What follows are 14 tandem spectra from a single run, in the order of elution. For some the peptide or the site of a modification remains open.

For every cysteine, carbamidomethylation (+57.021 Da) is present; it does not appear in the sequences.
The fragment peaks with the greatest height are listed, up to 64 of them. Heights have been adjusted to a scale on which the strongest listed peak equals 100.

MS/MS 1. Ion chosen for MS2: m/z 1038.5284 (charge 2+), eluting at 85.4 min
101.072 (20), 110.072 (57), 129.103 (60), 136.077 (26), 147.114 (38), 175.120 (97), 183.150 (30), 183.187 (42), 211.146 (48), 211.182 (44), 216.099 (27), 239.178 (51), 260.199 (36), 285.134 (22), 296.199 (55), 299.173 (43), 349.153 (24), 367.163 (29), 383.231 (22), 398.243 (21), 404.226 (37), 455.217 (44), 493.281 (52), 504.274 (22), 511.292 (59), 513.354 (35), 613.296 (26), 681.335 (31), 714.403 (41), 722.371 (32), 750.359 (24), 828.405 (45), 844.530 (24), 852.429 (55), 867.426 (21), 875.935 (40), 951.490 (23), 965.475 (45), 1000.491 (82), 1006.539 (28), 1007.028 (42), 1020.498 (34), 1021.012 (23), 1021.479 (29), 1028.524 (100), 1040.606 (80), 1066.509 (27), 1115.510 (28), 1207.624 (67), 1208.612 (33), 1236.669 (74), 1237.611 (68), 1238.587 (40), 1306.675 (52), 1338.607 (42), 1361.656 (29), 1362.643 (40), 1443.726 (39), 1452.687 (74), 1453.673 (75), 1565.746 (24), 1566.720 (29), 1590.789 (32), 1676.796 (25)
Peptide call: EPGTVFHVQQVGYTLNER picked at isotope +2
Conf.: fairly high
Peak labels: 1028.524 parent-H2O++ | 175.120 y1 | 1207.624 y10 | 110.072 H immonium | 852.429 y7 | 1306.675 y11 | 1443.726 y12 | 722.371 y12++ | 1590.789 y13 | 367.163 b4-H2O | 136.077 Y immonium | 613.296 b6-H2O | 750.359 b7-H2O | 951.490 y8 | 867.426 b8 | 101.072 Q immonium

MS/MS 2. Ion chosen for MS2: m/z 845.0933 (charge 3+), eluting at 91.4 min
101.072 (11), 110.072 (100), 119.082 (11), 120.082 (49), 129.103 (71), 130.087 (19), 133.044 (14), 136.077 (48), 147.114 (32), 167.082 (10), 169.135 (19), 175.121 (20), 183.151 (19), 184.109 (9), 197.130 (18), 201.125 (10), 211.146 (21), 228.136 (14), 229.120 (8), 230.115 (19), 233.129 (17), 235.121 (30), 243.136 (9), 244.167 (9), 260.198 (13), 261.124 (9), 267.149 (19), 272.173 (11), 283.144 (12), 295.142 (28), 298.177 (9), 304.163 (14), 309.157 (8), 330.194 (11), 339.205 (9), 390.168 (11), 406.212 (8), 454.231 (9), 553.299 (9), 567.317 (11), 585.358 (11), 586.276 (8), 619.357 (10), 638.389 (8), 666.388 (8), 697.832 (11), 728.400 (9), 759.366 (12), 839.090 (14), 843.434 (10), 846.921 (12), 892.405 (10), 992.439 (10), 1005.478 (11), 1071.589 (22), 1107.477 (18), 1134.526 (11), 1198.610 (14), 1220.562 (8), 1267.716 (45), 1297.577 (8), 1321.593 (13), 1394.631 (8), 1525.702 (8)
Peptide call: HPLYLVFHGGSGSTQEEFNTAIK picked at isotope +1
Conf.: low
Peak labels: 110.072 H immonium | 129.103 y1-H2O | 120.082 F immonium | 136.077 Y immonium | 147.114 y1 | 235.121 b2 | 130.087 y1-NH3 | 839.090 parent-NH3+++ | 260.198 y2 | 846.921 b16-H2O++ | 330.194 b3-H2O | 697.832 y13-NH3++ | 101.072 Q immonium | 1525.702 y15 | 1394.631 y13-NH3

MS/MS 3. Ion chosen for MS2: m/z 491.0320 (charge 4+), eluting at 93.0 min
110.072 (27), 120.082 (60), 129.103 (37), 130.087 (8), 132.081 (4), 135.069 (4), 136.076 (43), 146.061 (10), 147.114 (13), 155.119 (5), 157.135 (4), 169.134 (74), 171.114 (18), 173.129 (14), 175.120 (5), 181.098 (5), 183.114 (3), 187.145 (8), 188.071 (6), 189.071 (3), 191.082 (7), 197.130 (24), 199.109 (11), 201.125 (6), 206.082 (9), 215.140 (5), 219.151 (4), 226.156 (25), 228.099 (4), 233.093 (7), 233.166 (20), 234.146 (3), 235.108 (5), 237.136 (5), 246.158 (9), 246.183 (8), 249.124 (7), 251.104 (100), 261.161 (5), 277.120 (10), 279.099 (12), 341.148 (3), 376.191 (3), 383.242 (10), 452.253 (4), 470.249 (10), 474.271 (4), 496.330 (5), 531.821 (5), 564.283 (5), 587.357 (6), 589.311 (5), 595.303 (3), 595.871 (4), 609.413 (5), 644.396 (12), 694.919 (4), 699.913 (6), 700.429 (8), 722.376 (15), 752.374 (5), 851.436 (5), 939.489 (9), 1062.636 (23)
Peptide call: DYPVPTPKPNELLIHVK picked at isotope +1
Conf.: high
Peak labels: 251.104 a2 | 136.076 Y immonium | 129.103 y1-H2O | 110.072 H immonium | 1062.636 y9 | 147.114 y1 | 644.396 y11++ | 279.099 b2 | 383.242 y3 | 246.183 y2 | 130.087 y1-NH3 | 587.357 y10-NH3++ | 609.413 y5 | 531.821 y9++ | 496.330 y4 | 595.871 y10++ | 694.919 y12++ | 341.148 internal-PNE

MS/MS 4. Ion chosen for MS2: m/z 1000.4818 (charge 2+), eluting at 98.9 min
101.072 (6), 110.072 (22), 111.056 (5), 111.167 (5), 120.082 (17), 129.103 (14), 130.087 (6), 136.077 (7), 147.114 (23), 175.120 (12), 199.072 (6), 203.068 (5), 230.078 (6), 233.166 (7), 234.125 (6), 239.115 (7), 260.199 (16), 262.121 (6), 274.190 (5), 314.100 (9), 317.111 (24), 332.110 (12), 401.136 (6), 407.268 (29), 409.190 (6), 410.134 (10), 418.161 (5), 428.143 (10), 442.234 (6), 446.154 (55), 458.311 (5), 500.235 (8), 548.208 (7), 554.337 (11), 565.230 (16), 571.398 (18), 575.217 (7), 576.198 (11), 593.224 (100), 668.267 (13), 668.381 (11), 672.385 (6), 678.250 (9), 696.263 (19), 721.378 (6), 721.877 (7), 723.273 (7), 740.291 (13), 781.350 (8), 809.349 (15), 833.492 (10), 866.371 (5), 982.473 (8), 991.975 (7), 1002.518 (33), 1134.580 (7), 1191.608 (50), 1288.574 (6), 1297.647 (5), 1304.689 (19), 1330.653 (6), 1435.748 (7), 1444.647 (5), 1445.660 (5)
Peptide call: STN[Ammonia-loss]GDTHLGGEDFDIALVR
Conf.: medium
Peak labels: 1191.608 y11 | 110.072 H immonium | 1304.689 y12 | 696.263 b7 | 571.398 y5 | 120.082 F immonium | 809.349 b8 | 668.267 a7 | 175.120 y1 | 833.492 y7 | 678.250 b7-H2O | 781.350 a8 | 991.975 parent-NH3++ | 1134.580 y10 | 721.877 y13++ 13C | 721.378 y13++ | 866.371 b9 | 458.311 y4 | 274.190 y2

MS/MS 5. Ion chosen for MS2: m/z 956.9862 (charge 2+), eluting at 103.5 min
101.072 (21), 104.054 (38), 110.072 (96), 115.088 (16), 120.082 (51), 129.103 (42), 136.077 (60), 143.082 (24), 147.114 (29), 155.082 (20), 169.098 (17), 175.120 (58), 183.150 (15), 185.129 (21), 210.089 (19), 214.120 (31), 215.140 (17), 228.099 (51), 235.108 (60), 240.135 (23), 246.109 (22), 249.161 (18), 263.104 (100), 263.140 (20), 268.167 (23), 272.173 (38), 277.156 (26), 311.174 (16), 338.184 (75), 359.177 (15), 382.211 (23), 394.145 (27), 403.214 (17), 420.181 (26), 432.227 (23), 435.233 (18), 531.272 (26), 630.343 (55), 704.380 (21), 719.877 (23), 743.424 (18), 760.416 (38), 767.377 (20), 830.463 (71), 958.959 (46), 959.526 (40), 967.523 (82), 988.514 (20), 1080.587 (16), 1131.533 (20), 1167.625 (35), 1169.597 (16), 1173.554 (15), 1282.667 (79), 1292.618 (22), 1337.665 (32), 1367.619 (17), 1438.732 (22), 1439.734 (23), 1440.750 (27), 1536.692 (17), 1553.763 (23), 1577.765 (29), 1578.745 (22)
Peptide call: GSTLDGVDSLHSIVQMPR picked at isotope +1
Conf.: high
Peak labels: 110.072 H immonium | 967.523 y8 | 1282.667 y11 | 338.184 internal-SLH | 830.463 y7 | 175.120 y1 | 630.343 y5 | 228.099 b3-H2O | 104.054 M immonium | 272.173 y2 | 1167.625 y10 | 1440.750 y13 13C2 | 531.272 y4 | 719.877 y13++ | 1439.734 y13 13C | 1553.763 y14 | 246.109 b3 | 1438.732 y13 | 101.072 Q immonium | 743.424 y6 | 403.214 y3 | 1080.587 y9 | 359.177 internal-VQM

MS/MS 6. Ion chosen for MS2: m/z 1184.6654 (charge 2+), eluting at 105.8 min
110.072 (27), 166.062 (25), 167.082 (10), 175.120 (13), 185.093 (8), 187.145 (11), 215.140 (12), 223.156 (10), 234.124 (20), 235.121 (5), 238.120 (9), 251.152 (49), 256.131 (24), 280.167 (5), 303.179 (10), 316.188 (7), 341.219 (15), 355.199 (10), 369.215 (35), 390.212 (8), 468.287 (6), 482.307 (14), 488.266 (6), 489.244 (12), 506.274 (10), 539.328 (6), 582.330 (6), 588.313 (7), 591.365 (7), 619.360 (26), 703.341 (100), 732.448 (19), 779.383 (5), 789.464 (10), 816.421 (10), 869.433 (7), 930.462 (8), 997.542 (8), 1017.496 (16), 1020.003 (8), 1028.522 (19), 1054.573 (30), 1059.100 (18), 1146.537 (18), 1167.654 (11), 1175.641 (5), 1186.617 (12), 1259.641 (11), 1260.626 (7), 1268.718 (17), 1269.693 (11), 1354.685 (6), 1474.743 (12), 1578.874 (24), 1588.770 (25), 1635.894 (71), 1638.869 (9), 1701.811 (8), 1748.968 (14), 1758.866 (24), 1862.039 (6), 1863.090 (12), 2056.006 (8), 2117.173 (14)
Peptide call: IHPSALIGPNVTIGPNVVVGEGAR picked at isotope +1
Conf.: high
Peak labels: 1635.894 y17 | 251.152 b2 | 369.215 internal-PSAL | 1054.573 y11 | 110.072 H immonium | 619.360 b6 | 1578.874 y16 | 256.131 internal-PSA | 732.448 b7 | 1059.100 y22++ | 1268.718 y13 | 1748.968 y18 | 2117.173 y22 | 175.120 y1 | 489.244 y5 | 215.140 internal-TI | 187.145 internal-TI-CO | 1167.654 y12 | 223.156 a2 | 167.082 internal-PS-H2O | 789.464 b8 | 506.274 b5 | 303.179 y3 | 238.120 internal-PSA-H2O | 997.542 y10 | 185.093 internal-PS | 588.313 y6 | 591.365 a6 | 488.266 b5-H2O | 582.330 internal-PNVTIG | 1862.039 y19 | 235.121 internal-HP | 1175.641 parent-NH3++

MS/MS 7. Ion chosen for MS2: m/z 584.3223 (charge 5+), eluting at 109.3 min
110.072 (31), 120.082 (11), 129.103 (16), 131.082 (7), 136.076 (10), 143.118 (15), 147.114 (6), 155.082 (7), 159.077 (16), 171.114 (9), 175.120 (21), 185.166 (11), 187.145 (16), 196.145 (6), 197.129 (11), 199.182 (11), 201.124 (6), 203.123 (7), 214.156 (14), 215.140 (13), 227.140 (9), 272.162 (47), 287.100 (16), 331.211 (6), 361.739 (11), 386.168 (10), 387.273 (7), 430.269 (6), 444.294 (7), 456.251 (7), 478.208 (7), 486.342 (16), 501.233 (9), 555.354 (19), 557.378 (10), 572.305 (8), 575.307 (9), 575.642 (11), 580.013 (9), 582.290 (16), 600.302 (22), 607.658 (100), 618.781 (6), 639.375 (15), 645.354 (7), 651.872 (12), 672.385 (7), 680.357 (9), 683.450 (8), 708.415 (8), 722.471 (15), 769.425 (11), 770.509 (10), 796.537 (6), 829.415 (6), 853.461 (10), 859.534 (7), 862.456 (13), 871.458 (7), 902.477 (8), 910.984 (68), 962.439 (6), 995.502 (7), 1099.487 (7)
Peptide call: LTN[Deamidated]GNVISALIPGEGHNLQEHHVVLVR
Conf.: medium
Close rivals: LTNGN[Deamidated]VISALIPGEGHNLQEHHVVLVR (very low)
Peak labels (best match): 607.658 y16+++ | 910.984 y16++ | 272.162 internal-ISA | 110.072 H immonium | 600.302 b6 | 175.120 y1 | 582.290 b6-H2O | 187.145 a2 | 159.077 internal-SA | 287.100 internal-N[Deamidated]GN | 486.342 y4 | 722.471 y6 | 862.456 y15++ | 215.140 b2 | 769.425 y13++ | 361.739 y6++ | 197.129 b2-H2O | 575.642 y15+++ 13C | 386.168 internal-N[Deamidated]GNV | 501.233 b5 | 575.307 y15+++ | 902.477 y16-NH3++ | 572.305 a6 | 859.534 y7 | 672.385 y11++ | 645.354 y17+++ | 387.273 y3 | 155.082 internal-PG | 131.082 internal-SA-CO | 478.208 internal-PGEGH | 871.458 b9 | 201.124 internal-IS | 430.269 y7++

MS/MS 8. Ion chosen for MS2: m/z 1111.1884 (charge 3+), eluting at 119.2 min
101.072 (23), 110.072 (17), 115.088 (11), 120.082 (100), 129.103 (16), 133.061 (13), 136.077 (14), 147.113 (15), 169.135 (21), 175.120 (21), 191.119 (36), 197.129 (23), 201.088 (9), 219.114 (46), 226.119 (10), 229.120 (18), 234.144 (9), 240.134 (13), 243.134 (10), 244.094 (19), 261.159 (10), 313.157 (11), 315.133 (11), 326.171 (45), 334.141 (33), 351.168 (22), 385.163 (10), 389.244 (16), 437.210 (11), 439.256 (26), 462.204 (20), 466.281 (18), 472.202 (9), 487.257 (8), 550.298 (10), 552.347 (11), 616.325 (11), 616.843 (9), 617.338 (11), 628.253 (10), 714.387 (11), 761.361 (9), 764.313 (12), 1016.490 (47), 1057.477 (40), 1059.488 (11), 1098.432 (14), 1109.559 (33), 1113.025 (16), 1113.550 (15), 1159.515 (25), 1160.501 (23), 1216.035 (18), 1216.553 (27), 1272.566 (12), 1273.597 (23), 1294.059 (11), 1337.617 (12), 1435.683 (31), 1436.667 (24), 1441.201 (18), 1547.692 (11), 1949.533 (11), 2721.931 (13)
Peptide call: FADQPVEILGFPCNQFGHQEPGTNEEIEK picked at isotope +1
Conf.: medium
Close rivals: FADQPVEILGFPCN[Deamidated]QFGHQEPGTNEEIEK (very low)
Peak labels (best match): 120.082 F immonium | 1016.490 y9 | 219.114 b2 | 326.171 internal-PVE | 1057.477 y18++ | 191.119 a2 | 334.141 b3 | 439.256 internal-PVEI | 1159.515 y20++ | 101.072 Q immonium | 1273.597 y11 | 462.204 b4 | 1216.035 y21++ | 110.072 H immonium | 129.103 y1-H2O | 389.244 y3 | 147.113 y1 | 1547.692 y27-H2O++ | 315.133 internal-ADQ | 761.361 y6

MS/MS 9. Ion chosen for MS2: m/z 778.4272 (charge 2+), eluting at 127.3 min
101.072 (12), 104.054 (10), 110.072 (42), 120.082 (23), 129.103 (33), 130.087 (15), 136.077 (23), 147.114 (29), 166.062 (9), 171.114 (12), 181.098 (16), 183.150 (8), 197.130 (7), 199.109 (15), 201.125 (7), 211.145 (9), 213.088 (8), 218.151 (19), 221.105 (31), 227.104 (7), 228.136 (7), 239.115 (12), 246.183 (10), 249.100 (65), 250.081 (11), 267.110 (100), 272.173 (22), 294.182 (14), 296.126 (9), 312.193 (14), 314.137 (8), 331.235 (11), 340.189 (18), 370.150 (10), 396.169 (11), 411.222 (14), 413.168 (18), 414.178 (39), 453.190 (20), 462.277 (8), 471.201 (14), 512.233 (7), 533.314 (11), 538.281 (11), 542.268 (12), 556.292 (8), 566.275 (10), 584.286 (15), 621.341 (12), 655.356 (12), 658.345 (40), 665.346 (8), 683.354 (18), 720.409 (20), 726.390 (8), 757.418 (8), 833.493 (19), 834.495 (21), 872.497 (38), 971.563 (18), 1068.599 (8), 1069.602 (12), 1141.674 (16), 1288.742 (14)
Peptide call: EHFGIVPLEAMLAK picked at isotope +1
Conf.: high
Peak labels: 267.110 b2 | 249.100 b2-H2O | 110.072 H immonium | 414.178 b3 | 872.497 y8 | 129.103 y1-H2O | 147.114 y1 | 120.082 F immonium | 453.190 b4-H2O | 218.151 y2 | 340.189 internal-PLE | 683.354 b6 | 971.563 y9 | 1141.674 y11 | 130.087 y1-NH3 | 584.286 b5 | 1288.742 y12 | 471.201 b4 | 542.268 internal-PLEAM | 171.114 internal-GI | 239.115 a2 | 655.356 a6 | 396.169 b3-H2O | 538.281 b10-H2O++ | 331.235 y3 | 533.314 y5 | 104.054 M immonium | 566.275 b5-H2O | 211.145 internal-PL | 183.150 internal-PL-CO | 556.292 a5 | 462.277 y4 | 665.346 b6-H2O | 201.125 y2-NH3 | 197.130 internal-VP

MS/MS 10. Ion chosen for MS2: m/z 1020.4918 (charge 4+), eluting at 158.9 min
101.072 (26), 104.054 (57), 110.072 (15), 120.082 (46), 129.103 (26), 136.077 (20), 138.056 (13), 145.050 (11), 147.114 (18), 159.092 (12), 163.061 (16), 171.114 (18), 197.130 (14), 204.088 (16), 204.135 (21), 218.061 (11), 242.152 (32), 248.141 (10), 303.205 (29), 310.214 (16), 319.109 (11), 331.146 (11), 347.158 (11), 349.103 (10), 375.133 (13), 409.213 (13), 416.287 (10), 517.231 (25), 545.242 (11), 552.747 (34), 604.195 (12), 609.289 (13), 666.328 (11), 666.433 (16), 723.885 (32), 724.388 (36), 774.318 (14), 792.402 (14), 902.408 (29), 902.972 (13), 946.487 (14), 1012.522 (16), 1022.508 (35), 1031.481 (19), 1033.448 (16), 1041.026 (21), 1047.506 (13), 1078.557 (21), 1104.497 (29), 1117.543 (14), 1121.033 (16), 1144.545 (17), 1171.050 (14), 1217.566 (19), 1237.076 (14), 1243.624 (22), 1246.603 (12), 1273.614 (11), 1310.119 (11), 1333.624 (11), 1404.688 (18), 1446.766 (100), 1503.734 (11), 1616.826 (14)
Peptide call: VAMQDASAQMALLQFMTCGMSSTAVPASIHCDHLIVGK picked at isotope +2
Conf.: fairly high
Peak labels: 1446.766 y13 | 104.054 M immonium | 120.082 F immonium | 724.388 y13++ 13C | 723.885 y13++ | 242.152 internal-LQ | 902.408 b9 | 1104.497 b11 | 303.205 y3 | 129.103 y1-H2O | 101.072 Q immonium | 204.135 y2 | 1078.557 y9 | 1217.566 b12 | 171.114 b2 | 147.114 y1 | 666.433 y6 | 1033.448 b10 | 110.072 H immonium | 1171.050 y22++ | 197.130 internal-VP | 946.487 y18++ | 1616.826 y15 | 902.972 y17++ | 375.133 internal-MQD | 218.061 internal-CG | 319.109 internal-TCG | 1310.119 y24++ | 347.158 internal-SSTA | 545.242 b5 | 331.146 internal-AMQ | 349.103 internal-CGM | 416.287 y4

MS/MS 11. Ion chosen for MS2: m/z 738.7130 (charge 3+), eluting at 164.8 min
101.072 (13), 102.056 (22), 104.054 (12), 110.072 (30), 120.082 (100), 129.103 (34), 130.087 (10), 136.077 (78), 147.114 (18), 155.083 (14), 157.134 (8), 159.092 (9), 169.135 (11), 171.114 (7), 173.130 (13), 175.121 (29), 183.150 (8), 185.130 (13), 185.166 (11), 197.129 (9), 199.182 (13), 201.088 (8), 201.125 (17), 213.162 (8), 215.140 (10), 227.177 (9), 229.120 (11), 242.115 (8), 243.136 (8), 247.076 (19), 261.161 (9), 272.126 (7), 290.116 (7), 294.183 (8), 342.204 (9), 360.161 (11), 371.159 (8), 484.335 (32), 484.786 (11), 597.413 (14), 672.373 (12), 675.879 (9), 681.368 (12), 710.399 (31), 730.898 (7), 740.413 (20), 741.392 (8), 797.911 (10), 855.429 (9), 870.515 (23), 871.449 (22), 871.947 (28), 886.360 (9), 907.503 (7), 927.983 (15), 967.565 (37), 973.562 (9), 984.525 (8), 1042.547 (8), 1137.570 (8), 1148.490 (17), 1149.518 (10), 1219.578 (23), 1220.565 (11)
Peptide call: MDILFEDVYVPGSEIPVLR, carrying a sodium ion in place of a proton (+21.982 Da) at an undetermined site
Conf.: fairly high
Peak labels: 120.082 F immonium | 136.077 Y immonium | 967.565 y9 | 484.335 y4 | 175.121 y1 | 871.947 y15++ 13C | 870.515 y8 | 871.449 y15++ | 102.056 E immonium | 247.076 b2 | 1148.490 b9 | 927.983 y16++ | 597.413 y5 | 104.054 M immonium | 360.161 b3 | 797.911 y14++ | 886.360 b7 | 342.204 internal-DIL | 984.525 y17++ | 371.159 internal-PGSE | 242.115 internal-PGS

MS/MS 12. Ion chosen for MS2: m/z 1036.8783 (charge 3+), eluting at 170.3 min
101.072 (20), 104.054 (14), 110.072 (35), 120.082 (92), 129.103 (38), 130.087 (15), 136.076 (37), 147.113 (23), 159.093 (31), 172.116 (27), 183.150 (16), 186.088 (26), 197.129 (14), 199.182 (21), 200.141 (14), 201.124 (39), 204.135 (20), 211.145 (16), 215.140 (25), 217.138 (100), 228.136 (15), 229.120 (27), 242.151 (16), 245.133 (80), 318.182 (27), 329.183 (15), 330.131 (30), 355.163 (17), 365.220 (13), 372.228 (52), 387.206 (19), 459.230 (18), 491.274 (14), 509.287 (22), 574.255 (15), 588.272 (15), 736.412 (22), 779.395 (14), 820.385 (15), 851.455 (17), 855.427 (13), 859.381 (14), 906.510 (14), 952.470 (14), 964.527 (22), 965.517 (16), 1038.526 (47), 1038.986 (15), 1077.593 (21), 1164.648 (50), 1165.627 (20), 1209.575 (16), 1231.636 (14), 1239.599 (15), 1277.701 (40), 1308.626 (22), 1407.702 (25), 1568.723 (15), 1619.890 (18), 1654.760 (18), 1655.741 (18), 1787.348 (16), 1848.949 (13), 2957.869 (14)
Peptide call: MLVDDIGDVTVTNDGATILSLLDVQHPAGK picked at isotope +1
Conf.: high
Peak labels: 217.138 a2 | 245.133 b2 | 372.228 y4 | 1164.648 y11 | 1277.701 y12 | 129.103 y1-H2O | 110.072 H immonium | 330.131 internal-VDD | 147.113 y1 | 509.287 y5 | 964.527 y9 | 736.412 y7 | 1077.593 y10 | 204.135 y2 | 101.072 Q immonium | 1619.890 y16 | 459.230 b4 | 574.255 b5 | 130.087 y1-NH3 | 859.381 b8 | 104.054 M immonium

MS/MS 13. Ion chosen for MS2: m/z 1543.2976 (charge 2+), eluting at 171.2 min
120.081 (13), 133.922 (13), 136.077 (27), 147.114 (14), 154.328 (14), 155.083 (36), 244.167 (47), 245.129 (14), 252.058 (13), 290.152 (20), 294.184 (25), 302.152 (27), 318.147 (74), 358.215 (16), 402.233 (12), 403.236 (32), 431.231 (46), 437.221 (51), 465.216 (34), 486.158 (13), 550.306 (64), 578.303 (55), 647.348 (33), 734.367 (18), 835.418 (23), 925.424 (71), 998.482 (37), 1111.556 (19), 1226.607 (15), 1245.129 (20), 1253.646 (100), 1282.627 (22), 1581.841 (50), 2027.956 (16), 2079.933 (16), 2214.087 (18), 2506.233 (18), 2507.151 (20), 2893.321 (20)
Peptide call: FPGYLPPVSVNSEDPLFLLYTSGSTGTPK picked at isotope +2
Conf.: fairly high
Peak labels: 1253.646 y24++ | 318.147 internal-PGY | 550.306 a5 | 578.303 b5 | 437.221 a4 | 1581.841 y15 | 244.167 y2 | 431.231 internal-PGYL | 998.482 y10 | 155.083 internal-PG | 465.216 b4 | 647.348 y7 | 136.077 Y immonium | 302.152 b3 | 294.184 internal-PPV | 835.418 y9 | 1245.129 y24-NH3++ | 1111.556 y11 | 734.367 y8 | 2506.233 y24 | 358.215 internal-PLF | 147.114 y1 | 245.129 b2 | 120.081 F immonium | 402.233 y4

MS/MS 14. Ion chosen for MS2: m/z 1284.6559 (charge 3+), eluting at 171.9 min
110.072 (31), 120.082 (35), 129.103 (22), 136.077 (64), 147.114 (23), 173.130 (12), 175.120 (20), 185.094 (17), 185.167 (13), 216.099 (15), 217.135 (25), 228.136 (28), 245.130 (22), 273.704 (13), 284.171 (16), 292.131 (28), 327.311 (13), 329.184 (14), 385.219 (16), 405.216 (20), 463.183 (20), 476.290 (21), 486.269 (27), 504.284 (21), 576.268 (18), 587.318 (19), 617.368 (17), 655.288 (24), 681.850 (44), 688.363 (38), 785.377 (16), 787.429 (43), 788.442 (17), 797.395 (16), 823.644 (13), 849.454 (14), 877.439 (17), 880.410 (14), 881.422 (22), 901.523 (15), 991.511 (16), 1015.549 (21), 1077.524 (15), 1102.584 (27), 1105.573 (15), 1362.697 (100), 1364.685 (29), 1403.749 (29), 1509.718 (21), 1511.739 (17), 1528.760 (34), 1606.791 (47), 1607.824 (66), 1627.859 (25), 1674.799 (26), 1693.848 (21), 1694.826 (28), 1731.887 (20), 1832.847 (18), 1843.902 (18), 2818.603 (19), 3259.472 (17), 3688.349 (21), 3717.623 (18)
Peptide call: VGAYLLSDMAHISGLVSAGVTDSPFPYSDIVTTTTHK picked at isotope +1
Conf.: fairly high
Peak labels: 1362.697 y12 | 136.077 Y immonium | 1606.791 y14 | 681.850 y12++ | 787.429 y7 | 688.363 y6 | 120.082 F immonium | 1528.760 b15 | 110.072 H immonium | 228.136 b3 | 292.131 internal-GAY | 1102.584 y10 | 486.269 y4 | 217.135 internal-PF-CO | 1627.859 b16 | 147.114 y1 | 245.130 internal-PF | 129.103 a2 | 1015.549 y9 | 504.284 b5 | 476.290 a5 | 1693.848 y15 | 405.216 internal-GAYL | 463.183 internal-PYSD | 587.318 y5 | 1843.902 b36-H2O++ | 576.268 internal-PYSDI | 617.368 b6 | 185.094 internal-SP | 284.171 y2 | 385.219 y3 | 216.099 internal-SAG | 329.184 internal-AGVT

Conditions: Biological source: Candida albicans. The study examines how loss of the main mitochondrial RNA-degrading complex (mtEXO) changes the mitochondrial proteome of Candida albicans. Proteins from mitochondria isolated from mutant and control strains were compared by LC-MS/MS. Recorded for this sample: material: isolated mitochondria; extract: FASP trypsin digest. Proteins were cut into peptides with trypsin. Acquired on LTQ Orbitrap Elite with HCD.